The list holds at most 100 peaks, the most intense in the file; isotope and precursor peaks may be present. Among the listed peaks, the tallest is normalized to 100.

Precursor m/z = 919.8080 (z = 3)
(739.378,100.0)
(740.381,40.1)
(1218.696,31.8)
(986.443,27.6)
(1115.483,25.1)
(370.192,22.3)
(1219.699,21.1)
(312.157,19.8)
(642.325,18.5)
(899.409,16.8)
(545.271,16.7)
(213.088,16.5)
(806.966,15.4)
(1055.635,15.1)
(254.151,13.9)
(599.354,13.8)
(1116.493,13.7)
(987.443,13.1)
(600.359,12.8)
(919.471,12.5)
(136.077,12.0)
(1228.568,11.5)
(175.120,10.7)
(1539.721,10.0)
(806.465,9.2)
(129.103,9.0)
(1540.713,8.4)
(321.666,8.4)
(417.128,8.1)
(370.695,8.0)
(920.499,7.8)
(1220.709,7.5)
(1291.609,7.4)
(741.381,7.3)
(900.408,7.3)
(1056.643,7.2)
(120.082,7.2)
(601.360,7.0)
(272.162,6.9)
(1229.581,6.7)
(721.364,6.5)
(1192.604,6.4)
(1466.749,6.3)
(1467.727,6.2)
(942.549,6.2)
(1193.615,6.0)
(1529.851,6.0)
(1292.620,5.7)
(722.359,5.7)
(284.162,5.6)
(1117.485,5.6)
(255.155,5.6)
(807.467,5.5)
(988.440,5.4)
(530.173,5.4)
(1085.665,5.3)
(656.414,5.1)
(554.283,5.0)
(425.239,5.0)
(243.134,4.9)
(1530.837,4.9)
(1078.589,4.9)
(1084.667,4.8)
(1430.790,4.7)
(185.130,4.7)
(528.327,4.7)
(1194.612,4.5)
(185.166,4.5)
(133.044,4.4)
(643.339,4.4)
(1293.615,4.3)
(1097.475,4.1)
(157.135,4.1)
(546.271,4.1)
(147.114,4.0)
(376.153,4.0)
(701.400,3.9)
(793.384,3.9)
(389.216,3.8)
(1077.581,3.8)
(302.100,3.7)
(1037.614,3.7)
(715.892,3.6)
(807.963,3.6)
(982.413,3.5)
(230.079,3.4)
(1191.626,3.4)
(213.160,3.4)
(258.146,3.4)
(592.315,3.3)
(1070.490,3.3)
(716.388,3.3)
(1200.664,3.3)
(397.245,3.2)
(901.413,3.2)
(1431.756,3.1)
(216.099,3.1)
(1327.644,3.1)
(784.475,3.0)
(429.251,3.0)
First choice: KPAFLVQGTLYPDVIESC[Carbamidomethyl]PPPGTDR
How sure: very high, 99%
Chemical formula: C124H193N31O38S
Theoretical neutral mass: 2756.3844 Da
Precursor mass error: +6.5 ppm
Bond coverage: 14 of 24
Precursor neutral mass: 2756.402 Da
Peak assignments: y7+ at 739.38, y7+ M+1 at 740.38, b11+ at 1218.70, y9+ at 986.44, y10+ at 1115.48, y7++ at 370.19, b11+ M+1 at 1219.70, int. PDV at 312.16, y6+ at 642.33, y8+ at 899.41, y5+ at 545.27, int. PD at 213.09, b10+ at 1055.64, int. GTL-H2O at 254.15, y10+ M+1 at 1116.49, y9+ M+1 at 987.44, imm(Y) at 136.08, y11+ at 1228.57, y1+ at 175.12, y14+ at 1539.72, y14+ M+1 at 1540.71, y6++ at 321.67, y7++ M+1 at 370.70, b11+ M+2 at 1220.71, y7+ M+2 at 741.38, y8+ M+1 at 900.41, b10+ M+1 at 1056.64, imm(F) at 120.08, int. GTL at 272.16, y11+ M+1 at 1229.58, y7-H2O+ at 721.36, b9+ at 942.55, b14+ at 1529.85, int. GTL-H2O M+1 at 255.16, y9+ M+2 at 988.44, b6+ at 656.41, int. PDVIE at 554.28, int. PDVI at 425.24, int. IE at 243.13, b13+ at 1430.79, int. LV-CO at 185.17, imm(C(cam)) at 133.04, y10-H2O+ at 1097.48, y5+ M+1 at 546.27, int. YPD at 376.15, b10-H2O+ at 1037.61, b13++ at 715.89, int. LV at 213.16, b13++ M+1 at 716.39, y8+ M+2 at 901.41, y4-NH3++ at 216.10, y12+ at 1327.64, b7+ at 784.48, int. PAFL at 429.25

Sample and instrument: Source species: Arabidopsis thaliana. Sample conditions: strain: Col-0; genotype: wild type; material: seedlings (cotyledons); treatment: lincomycin; time: 6 days after sowing; extract: soluble protein fraction. Digestion: trypsin. Spectra from Q Exactive.